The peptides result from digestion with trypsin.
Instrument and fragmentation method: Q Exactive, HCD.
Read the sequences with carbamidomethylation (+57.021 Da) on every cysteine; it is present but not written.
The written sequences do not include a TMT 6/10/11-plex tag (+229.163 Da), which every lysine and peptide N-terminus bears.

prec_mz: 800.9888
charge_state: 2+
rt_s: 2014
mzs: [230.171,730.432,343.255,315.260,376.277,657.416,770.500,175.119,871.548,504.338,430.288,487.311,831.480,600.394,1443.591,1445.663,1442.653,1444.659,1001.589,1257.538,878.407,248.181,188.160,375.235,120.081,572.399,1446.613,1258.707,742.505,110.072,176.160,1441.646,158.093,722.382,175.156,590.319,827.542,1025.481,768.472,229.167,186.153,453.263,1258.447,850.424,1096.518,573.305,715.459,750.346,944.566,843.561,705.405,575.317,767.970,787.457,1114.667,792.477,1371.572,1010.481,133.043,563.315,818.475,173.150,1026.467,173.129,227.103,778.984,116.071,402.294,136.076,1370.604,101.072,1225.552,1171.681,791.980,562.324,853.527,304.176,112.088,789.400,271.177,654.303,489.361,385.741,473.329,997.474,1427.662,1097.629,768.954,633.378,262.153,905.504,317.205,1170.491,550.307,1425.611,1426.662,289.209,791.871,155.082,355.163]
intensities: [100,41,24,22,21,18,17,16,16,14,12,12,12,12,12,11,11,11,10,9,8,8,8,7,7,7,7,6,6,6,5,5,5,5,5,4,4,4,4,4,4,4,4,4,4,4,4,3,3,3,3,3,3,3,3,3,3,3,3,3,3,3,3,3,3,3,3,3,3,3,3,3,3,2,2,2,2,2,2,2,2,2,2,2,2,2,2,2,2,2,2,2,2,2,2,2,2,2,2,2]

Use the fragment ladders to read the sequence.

The precursor at m/z 800.9888 with charge 2+ has a neutral mass of 1599.963 Da.

y series from the C-terminal end, starting value H2O + H+ (19.018):
y1 376.277: +357.259 = K(+229.16)
y2 504.338: +128.061 = Q
y3 633.378: +129.040 = E
y4 730.432: +97.054 = P
y5 831.480: +101.048 = T
y6 944.566: +113.086 = L/I
y7 1001.589: +57.023 = G
y8 1114.667: +113.078 = L/I
Gap from the last y ion to MH+: 486.30 = possibly R + T, after taking off the terminal +229.16

Here is the b series, read from the N-terminus and starting from a proton (1.007):
b1 343.255: +342.248 = L/I with the terminal +229.16
b2 430.288: +87.033 = S
b3 487.311: +57.023 = G
b4 600.394: +113.083 = L/I
b5 657.416: +57.022 = G
b6 770.500: +113.084 = L/I
b7 871.548: +101.048 = T

Answer: the peptide is ISGLGLTPEQK, with calculated mass 1599.960 Da. Caveat: nothing in these steps tells L from I.

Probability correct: 99%
Ions assigned: cleaved tag at 230.171, y4+ at 730.432, b1+ at 343.255, a1+ at 315.260, y1+ at 376.277, b5+ at 657.416, b6+ at 770.500, b7+ at 871.548, y2+ at 504.338, b2+ at 430.288, b3+ at 487.311, y5+ at 831.480, b4+ at 600.394, y7+ at 1001.589, a4+ at 572.399, a6+ at 742.505, y6+ at 944.566, y8+ at 1114.667, precursor-NH3++ at 792.477, a2+ at 402.294, imm. Q at 101.072, precursor-H2O++ at 791.980, y3+ at 633.378, PEQ internal at 355.163